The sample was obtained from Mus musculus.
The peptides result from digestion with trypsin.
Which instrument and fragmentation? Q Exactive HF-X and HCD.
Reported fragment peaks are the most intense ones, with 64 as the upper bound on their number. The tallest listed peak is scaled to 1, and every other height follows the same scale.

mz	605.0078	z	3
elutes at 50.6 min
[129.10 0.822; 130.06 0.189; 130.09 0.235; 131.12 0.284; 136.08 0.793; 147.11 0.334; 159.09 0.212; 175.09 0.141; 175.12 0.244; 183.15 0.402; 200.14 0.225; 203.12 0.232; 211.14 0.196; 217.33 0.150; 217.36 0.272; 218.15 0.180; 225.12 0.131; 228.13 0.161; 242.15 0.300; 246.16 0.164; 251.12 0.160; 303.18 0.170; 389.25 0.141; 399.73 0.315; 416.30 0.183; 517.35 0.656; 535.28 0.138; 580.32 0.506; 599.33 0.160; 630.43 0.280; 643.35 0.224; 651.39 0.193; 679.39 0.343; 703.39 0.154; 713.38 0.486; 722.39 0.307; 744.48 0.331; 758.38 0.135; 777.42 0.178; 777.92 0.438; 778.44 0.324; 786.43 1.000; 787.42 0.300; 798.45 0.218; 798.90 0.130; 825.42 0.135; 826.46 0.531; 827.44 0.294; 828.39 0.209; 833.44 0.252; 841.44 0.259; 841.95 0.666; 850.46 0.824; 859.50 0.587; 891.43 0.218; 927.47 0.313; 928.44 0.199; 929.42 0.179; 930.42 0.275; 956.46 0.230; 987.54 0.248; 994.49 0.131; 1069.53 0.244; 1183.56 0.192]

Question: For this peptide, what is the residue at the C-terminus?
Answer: K (lysine).

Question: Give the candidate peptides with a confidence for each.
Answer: {"IQERWLQDNLTLRK": "99%"}

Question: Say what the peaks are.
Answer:
786.43,y12(2+)
850.46,y13(2+)
129.10,y1-18
841.95,y13-17(2+)
517.35,y4
859.50,y7
826.46,b6
713.38,b5
777.92,y12-17(2+)
147.11,y1
744.48,y6
242.15,b2
630.43,y5
987.54,y8
1069.53,b8
130.09,y1-17
200.14,y3-17(2+)
159.09,immonium W
1183.56,b9
416.30,y3
777.42,y12-18(2+)
228.13,NL internal
599.33,precursor-17(3+)
535.28,b8(2+)
225.12,b2-17

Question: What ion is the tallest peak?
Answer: The peak at m/z 786.43 comes from y12(2+), that is, the last 12 residues (ERWLQDNLTLRK), charge 2+.

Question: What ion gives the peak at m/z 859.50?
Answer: The annotation at m/z 859.50 is y7, which stands for the last 7 residues (DNLTLRK), charge 1+.

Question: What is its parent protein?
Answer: DNA repair protein RAD50 (Rad50, P70388), residues 1013 to 1026.

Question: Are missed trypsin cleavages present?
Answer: Yes, 2: after R4 and R13.